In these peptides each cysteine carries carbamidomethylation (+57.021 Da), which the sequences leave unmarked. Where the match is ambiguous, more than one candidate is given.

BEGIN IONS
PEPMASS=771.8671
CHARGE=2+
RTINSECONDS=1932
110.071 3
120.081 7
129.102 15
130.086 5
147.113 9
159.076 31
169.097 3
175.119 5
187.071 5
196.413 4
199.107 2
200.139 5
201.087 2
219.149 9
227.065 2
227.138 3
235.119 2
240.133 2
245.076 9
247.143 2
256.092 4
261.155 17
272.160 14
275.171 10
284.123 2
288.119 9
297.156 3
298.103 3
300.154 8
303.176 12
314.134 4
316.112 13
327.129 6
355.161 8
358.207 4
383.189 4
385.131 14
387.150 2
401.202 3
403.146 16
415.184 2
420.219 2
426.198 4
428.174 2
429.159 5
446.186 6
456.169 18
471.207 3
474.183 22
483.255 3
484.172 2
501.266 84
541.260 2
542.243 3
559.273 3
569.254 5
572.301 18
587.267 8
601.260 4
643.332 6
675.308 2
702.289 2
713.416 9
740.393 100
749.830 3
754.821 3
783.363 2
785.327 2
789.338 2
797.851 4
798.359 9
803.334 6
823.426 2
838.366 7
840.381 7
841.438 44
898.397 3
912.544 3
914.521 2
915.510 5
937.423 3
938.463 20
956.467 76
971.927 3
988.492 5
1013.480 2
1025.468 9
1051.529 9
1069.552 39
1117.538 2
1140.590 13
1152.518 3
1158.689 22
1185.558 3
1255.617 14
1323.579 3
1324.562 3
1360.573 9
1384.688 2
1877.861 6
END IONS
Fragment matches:
129.102,y1-H2O
130.086,y1-NH3
147.113,y1
159.076,b2
169.097,PA internal
187.071,DA internal
199.107,TP internal
200.139,y2-H2O
201.087,AE internal
227.065,ED-H2O internal
240.133,PAA internal
245.076,ED internal
275.171,y3
284.123,PEG internal
288.119,b3
298.103,AED-H2O internal
300.154,DAL internal
314.134,DTP internal
316.112,AED internal
355.161,APEG internal
385.131,b4-H2O
387.150,AEDA internal
401.202,ALDT internal
403.146,b4
415.184,DALD internal
446.186,a5
456.169,b5-H2O
474.183,b5
483.255,y5-H2O
501.266,y5
559.273,a6
569.254,b6-H2O
572.301,y6
587.267,b6
702.289,b7
740.393,y8
785.327,b8-H2O
803.334,b8
823.426,y9-H2O
841.438,y9
938.463,y10-H2O
956.467,y10
1069.552,y11
1140.590,y12
1255.617,y13
Sequences that fit: {"SAEDALDTPAAPEGAK": "99%"}
Chemical formula: C64H103N17O27
Calculated mass: 1541.7209 Da
Bond coverage: 11 of 15
Precursor neutral mass: 1541.720 Da
Stretches of unproven order: S1-A2, P9-A10, P12-E13, G14-A15

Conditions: Sampled organism(s): Sordaria macrospora. Proteolytic enzyme: trypsin.